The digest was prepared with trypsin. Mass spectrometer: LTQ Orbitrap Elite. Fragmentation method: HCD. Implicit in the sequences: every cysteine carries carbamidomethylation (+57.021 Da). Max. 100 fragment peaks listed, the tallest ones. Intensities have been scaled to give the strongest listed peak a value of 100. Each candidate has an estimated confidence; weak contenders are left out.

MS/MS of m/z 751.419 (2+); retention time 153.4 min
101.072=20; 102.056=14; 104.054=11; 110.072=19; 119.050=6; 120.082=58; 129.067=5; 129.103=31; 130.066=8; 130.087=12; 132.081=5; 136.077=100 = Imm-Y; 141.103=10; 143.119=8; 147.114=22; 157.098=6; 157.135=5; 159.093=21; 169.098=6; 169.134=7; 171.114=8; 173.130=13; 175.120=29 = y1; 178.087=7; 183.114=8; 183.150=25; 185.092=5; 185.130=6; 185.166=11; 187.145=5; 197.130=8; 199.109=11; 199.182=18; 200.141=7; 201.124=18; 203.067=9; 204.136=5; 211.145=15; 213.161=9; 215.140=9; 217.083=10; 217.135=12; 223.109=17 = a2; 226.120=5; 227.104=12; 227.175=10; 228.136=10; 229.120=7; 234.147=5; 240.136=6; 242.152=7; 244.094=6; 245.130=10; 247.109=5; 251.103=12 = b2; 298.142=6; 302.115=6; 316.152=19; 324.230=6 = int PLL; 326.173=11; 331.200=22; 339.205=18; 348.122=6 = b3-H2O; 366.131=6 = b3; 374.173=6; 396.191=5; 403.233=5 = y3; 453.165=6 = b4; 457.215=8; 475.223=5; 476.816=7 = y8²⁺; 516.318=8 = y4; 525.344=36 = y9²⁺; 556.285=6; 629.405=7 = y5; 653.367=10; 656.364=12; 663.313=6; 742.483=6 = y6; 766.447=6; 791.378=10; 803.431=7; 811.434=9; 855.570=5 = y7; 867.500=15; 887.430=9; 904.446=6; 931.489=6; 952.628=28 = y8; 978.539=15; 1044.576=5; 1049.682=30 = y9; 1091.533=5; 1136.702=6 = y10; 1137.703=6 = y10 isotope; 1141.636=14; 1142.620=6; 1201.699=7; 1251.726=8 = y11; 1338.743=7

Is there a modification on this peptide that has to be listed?
No modifications to list.

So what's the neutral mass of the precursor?
A neutral mass of 1500.823 Da follows from (m/z − 1.00728) × 2.

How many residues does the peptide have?
The peptide has 13 residues.

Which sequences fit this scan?
YSDSPPLLLLLDR
ID confidence: secure
Not ruled out: none

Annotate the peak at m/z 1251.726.
m/z 1251.726 is due to y11, that is, the last 11 residues (DSPPLLLLLDR), charge 1+.

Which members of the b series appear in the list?
b2, b3 and b4.